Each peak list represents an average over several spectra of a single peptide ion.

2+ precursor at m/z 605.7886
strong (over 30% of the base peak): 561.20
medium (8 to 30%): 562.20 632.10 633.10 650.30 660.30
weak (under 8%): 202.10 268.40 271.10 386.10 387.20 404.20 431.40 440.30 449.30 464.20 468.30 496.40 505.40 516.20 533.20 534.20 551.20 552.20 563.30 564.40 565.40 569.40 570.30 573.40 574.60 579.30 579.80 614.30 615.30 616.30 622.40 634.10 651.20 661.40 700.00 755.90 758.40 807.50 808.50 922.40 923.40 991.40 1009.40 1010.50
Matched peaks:
  496.40 y9-H2O 2+
  533.20 b5-H2O
  551.20 b5
  552.20 b5 13C
  561.20 y5
  562.20 y5 13C
  632.10 b6-H2O
  650.30 b6
  651.20 b6 13C
  660.30 y6
  661.40 y6 13C
  807.50 y7
  808.50 y7 13C
  922.40 y8
  923.40 y8 13C
  1009.40 y9
  1010.50 y9 13C
First choice: SNSDFVPSTTR
Estimated probability: 99%
Chemical formula: C50H79N15O20
Calculated mass: 1209.5626 Da
Matched intensity: 77%
Order not shown by the fragments: S1-N2, P7-R11

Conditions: In terms of species, the sample is from Escherichia coli. Ions fragmented via CID. Low-resolution MS/MS; allow 0.5 m/z on fragment masses.